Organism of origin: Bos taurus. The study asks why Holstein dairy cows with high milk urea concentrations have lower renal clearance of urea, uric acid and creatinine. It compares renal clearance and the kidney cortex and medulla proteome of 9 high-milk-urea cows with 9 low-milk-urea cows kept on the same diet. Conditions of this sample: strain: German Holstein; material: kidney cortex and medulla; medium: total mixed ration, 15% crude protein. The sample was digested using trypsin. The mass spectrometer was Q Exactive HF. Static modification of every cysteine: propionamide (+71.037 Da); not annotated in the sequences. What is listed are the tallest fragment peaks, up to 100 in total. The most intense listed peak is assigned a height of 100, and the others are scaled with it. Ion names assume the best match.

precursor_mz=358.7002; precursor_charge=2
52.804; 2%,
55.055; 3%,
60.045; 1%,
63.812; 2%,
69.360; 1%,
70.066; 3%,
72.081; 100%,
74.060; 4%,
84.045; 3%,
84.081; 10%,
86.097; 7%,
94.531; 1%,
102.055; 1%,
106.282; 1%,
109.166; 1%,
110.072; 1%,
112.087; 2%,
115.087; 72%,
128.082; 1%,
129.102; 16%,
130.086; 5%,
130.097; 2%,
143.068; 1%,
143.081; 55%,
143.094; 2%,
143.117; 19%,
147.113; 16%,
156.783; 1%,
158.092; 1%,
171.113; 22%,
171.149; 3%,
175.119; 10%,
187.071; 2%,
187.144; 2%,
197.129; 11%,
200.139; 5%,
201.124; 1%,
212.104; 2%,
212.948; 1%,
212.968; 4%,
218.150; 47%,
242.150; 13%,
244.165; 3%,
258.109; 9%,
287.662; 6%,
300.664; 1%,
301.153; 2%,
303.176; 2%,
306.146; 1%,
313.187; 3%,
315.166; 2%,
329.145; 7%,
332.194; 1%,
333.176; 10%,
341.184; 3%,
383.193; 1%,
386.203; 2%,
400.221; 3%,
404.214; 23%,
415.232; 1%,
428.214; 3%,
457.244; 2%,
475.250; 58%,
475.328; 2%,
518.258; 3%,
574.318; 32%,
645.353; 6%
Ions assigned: y1 = 147.113; y2 = 218.150; y3 = 333.176; y4 = 404.214; y5 = 475.250; y6 = 574.318; y6^2 = 287.662; y7 = 645.353; b2 = 143.081; b3 = 242.150; b4 = 313.187; y1-H2O = 129.102; y1-NH3 = 130.086; y2-H2O = 200.139; y2-NH3 = 201.124; y3-H2O = 315.166; y4-H2O = 386.203; y5-H2O = 457.244; a2 = 115.087; int(AV-CO) = 143.117; int(AV) = 171.113; int(AD) = 187.071; int(AAD) = 258.109; int(AADA) = 329.145; imm. V = 72.081; imm. K-NH3 = 84.081
Peptide call: AAVAADAK - secure, 99%
Mass error: -0.8 ppm | Intensity explained: 84% | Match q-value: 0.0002 | From protein: Glutathione hydrolase (GGT1, G3N2D8) | Taxon: Bos taurus | Observed mass: 715.386 Da | Stretches of unproven order: none